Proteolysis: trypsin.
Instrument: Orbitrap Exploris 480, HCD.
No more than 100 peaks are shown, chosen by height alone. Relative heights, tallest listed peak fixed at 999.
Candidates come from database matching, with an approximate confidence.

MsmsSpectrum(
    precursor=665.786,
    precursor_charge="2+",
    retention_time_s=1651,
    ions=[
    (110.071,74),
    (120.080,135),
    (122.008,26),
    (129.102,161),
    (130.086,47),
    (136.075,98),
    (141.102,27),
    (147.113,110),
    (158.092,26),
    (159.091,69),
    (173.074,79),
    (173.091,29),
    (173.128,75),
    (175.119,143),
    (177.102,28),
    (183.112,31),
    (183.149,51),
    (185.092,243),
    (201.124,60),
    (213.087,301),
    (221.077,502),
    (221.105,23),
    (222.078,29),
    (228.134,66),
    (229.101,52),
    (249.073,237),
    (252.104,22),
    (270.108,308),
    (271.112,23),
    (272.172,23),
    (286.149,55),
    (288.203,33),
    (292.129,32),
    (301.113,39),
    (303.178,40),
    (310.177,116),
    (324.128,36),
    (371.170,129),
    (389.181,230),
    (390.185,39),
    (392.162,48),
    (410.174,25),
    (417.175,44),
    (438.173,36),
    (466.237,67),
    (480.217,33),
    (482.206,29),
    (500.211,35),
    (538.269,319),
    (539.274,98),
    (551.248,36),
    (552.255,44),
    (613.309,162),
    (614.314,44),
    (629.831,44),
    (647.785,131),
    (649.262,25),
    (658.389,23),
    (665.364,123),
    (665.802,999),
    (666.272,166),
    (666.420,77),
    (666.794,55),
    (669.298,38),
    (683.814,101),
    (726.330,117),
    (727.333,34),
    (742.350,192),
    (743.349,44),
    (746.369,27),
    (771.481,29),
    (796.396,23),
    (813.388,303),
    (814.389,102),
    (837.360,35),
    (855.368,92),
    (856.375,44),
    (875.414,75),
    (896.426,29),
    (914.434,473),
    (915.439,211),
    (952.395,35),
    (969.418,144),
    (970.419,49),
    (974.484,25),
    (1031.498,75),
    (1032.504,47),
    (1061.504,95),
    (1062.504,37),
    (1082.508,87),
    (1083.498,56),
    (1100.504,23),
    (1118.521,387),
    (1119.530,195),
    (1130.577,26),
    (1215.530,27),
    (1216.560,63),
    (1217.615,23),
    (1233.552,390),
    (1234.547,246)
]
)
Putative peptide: C[Methylthio]VLNEGMPMYK (secure, 99%)
Mods: methylthio (MMTS) blocking on C1
Formula: C56H91N13O16S4
Theoretical neutral mass: 1329.5590 Da
Bond coverage: 7 of 10
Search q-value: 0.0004
Residues whose order the peaks leave open: C1-V2, G6-M7, P8-M9
Peak annotations:
147.113  y1
310.177  y2
538.269  y4
726.330  y6
855.368  y7
969.418  y8
1082.508  y9
249.073  b2
129.102  y1-H2O
130.086  y1-NH3
837.360  y7-H2O
952.395  y8-NH3
122.008  a1
221.077  a2
301.113  int. NEG
392.162  int. PMY
136.075  Y immonium
222.078  a2 M+1
539.274  y4 M+1
727.333  y6 M+1
856.375  y7 M+1
970.419  y8 M+1